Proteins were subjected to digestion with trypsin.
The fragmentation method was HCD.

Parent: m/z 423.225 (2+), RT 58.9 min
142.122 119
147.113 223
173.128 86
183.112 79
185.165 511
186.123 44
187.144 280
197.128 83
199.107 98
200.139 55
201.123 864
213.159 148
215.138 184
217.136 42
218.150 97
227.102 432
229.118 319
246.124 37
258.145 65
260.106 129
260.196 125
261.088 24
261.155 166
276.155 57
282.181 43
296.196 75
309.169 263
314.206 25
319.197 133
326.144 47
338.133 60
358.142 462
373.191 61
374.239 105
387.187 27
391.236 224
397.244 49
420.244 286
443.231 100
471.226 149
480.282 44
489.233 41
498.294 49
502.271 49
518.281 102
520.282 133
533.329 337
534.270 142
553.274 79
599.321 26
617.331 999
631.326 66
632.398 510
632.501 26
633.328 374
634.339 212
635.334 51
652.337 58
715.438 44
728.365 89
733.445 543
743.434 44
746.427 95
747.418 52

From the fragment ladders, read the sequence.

Since the precursor at m/z 423.225 has charge 2+, its neutral mass is 844.435 Da.

The y ions, taken from the C-terminus, build up from water plus a proton (19.018):
y1 147.113: +128.095 = K
y2 260.196: +113.083 = L/I
y3 391.236: +131.040 = M
y4 520.282: +129.046 = E
y5 617.331: +97.049 = P
From the end of the y ladder to the whole peptide (MH+): 228.11 = a gap, perhaps D + L/I, or E + V, or M + P

Combined: [228.11 Da]PEMLK. These steps give only the mass of each gap. L stands for leucine or isoleucine, which have the same mass.

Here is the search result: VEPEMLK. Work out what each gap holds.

VE weighs 228.111, for the gap of 228.11.
Calculated mass 844.436 Da; observed 844.435 Da.

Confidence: 95%
Marked peaks: 617.331 (y5), 201.123 (a2), 358.142 (internal-PEM), 229.118 (b2), 309.169 (y5++), 391.236 (y3), 147.113 (y1), 471.226 (internal-PEML), 520.282 (y4), 260.196 (y2), 728.365 (y6-H2O), 502.271 (y4-H2O), 599.321 (y5-H2O)
Apparently also in the isolation window: ITVLTTAK/2 at m/z 423.77, with 215.138 (b2), 218.150 (y2), 314.206 (b3), 319.197 (y3), 420.244 (y4), 533.329 (y5), 632.398 (y6), 733.445 (y7)